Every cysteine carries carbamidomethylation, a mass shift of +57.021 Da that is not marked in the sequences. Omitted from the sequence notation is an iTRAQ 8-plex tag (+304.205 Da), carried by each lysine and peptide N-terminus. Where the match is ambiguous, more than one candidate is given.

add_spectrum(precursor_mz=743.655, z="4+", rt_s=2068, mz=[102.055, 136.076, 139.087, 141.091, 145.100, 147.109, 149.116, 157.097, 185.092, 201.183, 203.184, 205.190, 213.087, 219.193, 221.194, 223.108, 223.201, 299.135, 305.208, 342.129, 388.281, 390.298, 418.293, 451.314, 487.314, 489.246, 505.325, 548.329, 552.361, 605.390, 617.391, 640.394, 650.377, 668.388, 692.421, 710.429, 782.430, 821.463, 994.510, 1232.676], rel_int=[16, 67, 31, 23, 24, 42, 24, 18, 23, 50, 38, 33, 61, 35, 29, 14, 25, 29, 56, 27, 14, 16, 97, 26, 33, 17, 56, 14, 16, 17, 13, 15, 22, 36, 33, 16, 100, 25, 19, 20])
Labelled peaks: nothing assigned
Proposed peptide: none found
Precursor neutral mass: 2970.591 Da

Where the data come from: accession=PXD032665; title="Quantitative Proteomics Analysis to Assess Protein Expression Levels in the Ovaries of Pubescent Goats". The sample comes from Capra hircus. Proteins were subjected to digestion with trypsin. Measurements were performed with Q Exactive HF as the instrument.